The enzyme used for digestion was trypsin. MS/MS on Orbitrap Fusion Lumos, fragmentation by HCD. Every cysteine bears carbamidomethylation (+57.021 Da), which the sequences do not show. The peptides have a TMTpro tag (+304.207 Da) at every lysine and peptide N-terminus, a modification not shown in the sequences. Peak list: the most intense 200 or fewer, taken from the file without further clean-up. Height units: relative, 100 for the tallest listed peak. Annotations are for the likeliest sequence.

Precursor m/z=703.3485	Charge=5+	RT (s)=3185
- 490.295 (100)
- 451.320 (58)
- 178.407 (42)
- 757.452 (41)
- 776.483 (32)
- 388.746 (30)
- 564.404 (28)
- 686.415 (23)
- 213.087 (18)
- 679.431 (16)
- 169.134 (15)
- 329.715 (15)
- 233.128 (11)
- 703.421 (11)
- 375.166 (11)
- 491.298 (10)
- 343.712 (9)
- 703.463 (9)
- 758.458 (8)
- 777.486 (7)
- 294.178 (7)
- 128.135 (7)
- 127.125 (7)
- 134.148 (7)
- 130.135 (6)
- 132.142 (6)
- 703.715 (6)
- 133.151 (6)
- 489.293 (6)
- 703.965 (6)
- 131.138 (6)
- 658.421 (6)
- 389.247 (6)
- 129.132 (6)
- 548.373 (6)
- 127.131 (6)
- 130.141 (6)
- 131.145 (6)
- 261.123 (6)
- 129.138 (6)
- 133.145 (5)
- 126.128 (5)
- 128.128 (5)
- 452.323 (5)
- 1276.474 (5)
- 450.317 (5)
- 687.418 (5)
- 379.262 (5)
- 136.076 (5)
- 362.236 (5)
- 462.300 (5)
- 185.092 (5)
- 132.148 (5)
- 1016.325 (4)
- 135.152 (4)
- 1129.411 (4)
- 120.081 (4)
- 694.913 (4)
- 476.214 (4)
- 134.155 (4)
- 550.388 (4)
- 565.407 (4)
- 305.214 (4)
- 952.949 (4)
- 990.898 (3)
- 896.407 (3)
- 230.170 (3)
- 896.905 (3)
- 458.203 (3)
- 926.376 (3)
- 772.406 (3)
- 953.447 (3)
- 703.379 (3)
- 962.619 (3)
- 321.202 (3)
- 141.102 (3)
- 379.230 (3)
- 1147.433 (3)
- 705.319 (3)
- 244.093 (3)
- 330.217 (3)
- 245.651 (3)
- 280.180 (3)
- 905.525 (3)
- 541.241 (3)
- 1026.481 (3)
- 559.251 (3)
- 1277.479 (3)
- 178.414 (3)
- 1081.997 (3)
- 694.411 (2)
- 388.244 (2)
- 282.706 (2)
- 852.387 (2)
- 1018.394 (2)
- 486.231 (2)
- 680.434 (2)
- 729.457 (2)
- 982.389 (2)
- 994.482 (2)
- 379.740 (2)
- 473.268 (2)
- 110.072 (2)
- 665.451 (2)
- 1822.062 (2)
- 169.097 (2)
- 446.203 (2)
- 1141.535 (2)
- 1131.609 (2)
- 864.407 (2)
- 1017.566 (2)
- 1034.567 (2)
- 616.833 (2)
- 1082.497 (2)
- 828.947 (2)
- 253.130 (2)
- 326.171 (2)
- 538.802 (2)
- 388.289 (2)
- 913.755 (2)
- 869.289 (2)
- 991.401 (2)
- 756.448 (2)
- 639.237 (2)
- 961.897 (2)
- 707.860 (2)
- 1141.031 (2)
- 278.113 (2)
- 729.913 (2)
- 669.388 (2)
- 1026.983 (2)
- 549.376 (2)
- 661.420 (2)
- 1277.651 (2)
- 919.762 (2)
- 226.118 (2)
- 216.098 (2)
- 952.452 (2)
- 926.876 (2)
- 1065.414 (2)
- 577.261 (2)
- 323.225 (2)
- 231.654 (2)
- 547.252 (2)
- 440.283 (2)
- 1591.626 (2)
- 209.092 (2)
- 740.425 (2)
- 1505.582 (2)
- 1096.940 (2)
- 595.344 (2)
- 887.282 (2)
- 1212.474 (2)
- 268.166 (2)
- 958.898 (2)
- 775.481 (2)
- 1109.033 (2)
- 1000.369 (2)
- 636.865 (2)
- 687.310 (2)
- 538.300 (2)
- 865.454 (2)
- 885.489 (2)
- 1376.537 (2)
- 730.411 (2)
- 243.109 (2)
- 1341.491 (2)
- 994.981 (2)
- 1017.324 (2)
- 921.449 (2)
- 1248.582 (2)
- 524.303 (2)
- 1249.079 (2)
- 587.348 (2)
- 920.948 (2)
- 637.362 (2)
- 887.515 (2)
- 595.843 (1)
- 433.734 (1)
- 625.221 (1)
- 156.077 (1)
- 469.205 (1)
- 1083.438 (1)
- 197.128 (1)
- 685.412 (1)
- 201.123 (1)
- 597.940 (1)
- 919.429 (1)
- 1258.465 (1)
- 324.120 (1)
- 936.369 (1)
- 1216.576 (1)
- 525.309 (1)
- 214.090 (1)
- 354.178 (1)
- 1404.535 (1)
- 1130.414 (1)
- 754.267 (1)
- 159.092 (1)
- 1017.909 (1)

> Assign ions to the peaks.
451.320 -> y1 +K, 564.404 -> y2 +L, 282.706 -> y2++, 679.431 -> y3 +D, 776.483 -> y4 +P, 388.746 -> y4++, 905.525 -> y5 +E, 1034.567 -> y6 +E, 1277.651 -> y8 +DQ, 707.860 -> y9++ +H, 896.407 -> y12++ +M[+15.9949]DD, 597.940 -> y12+++, 952.949 -> y13++ +L, 1026.481 -> y14++ +F, 1141.031 -> y16++ +TQ, 1248.582 -> y18++ +NT, 919.429 -> y20+++ +PY, 362.236 -> b1 +G, 490.295 -> b2 +Q, 587.348 -> b3 +P, 686.415 -> b4 +V, 757.452 -> b5 +A, 1017.566 -> b7 +PY, 1131.609 -> b8 +N, 661.420 -> y3-H2O, 379.740 -> y4-H2O++, 887.515 -> y5-H2O, 864.407 -> y12-CH4SO++, 920.948 -> y13-CH4SO++, 994.482 -> y14-CH4SO++, 1081.997 -> y15-NH3++, 1109.033 -> y16-CH4SO++, 1216.576 -> y18-CH4SO++, 473.268 -> b2-NH3, 669.388 -> b4-NH3, 740.425 -> b5-NH3, 462.300 -> a2, 658.421 -> a4, 729.457 -> a5, 141.102 -> internal AP-CO, 169.097 -> internal AP, 169.134 -> internal PV-CO, 185.092 -> internal PD-CO, 197.128 -> internal PV, 213.087 -> internal PD, 216.098 -> internal NT, 226.118 -> internal QP, 233.128 -> internal PY-CO, 244.093 -> internal DQ, 261.123 -> internal PY, 268.166 -> internal PVA, 278.113 -> internal YN, 326.171 -> internal PDL, 375.166 -> internal PYN, 446.203 -> internal APYN, 476.214 -> internal PYNT, 577.261 -> internal PYNTT, 705.319 -> internal PYNTTQ, 110.072 -> immonium H, 120.081 -> immonium F, 136.076 -> immonium Y, 305.214 -> cleaved tag, 126.128 -> reporter ion, 127.125 -> reporter ion, 127.131 -> reporter ion, 128.128 -> reporter ion, 128.135 -> reporter ion, 129.132 -> reporter ion, 129.138 -> reporter ion, 130.135 -> reporter ion, 130.141 -> reporter ion, 131.138 -> reporter ion, 131.145 -> reporter ion, 132.142 -> reporter ion, 132.148 -> reporter ion, 133.145 -> reporter ion, 133.151 -> reporter ion, 134.148 -> reporter ion, 134.155 -> reporter ion, 135.152 -> reporter ion, 214.090 -> internal PD iso1, 389.247 -> y4++ iso1, 452.323 -> y1 iso1, 491.298 -> b2 iso1, 565.407 -> y2 iso1, 680.434 -> y3 iso1, 687.418 -> b4 iso1, 758.458 -> b5 iso1, 777.486 -> y4 iso1, 896.905 -> y12++ iso1, 919.762 -> y20+++ iso1, 921.449 -> y13-CH4SO++ iso1, 953.447 -> y13++ iso1, 994.981 -> y14-CH4SO++ iso1, 1026.983 -> y14++ iso1, 1082.497 -> y15-NH3++ iso1, 1141.535 -> y16++ iso1, 1249.079 -> y18++ iso1

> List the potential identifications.
1) GQPVAPYNTTQFLM[+15.9949]DDHDQEEPDLK | 0.99

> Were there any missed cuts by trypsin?
The peptide contains none.

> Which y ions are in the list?
y1, y2, y3, y4, y5, y6, y8, y9, y12, y13, y14, y16, y18 and y20.

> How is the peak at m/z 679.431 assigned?
m/z: 679.431 | Ion: y3 | Description: the last 3 residues (DLK), charge 1+

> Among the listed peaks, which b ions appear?
b1, b2, b3, b4, b5, b7 and b8.